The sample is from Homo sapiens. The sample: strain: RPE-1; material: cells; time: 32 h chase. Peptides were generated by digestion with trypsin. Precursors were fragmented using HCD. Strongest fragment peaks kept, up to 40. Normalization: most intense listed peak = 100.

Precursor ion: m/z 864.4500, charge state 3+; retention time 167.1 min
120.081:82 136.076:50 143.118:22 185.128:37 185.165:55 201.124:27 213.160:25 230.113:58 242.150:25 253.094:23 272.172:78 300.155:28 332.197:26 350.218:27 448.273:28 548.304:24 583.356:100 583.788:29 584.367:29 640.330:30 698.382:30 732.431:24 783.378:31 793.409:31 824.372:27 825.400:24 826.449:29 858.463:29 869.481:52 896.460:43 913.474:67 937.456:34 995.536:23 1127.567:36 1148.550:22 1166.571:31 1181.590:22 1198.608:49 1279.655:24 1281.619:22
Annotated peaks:
internal IA: 185.128
internal TQ: 230.113
internal QI: 242.150
y2: 272.172
internal IAD: 300.155
y5: 583.356
b10^2: 583.788
b11^2: 640.330
y6: 698.382
b7: 824.372
y7: 826.449
y8: 913.474
b8: 937.456
y10: 1127.567
b10-18: 1148.550
b10: 1166.571
y11-17: 1181.590
y11: 1198.608
b11: 1279.655
Peptide candidates:
1. ITHEVDELTQIIADVSQDPTLPR selected as M+1 (prob. 0.90)
Chemical formula: C112H184N30O40; Cleavages seen: 11 of 22; Protein: DNA-directed RNA polymerase II subunit RPB9 (POLR2I, P36954); Species: Homo sapiens; Residues whose order the peaks leave open: I1-E7, T9-Q10, D14-V15, P19-L21, P22-R23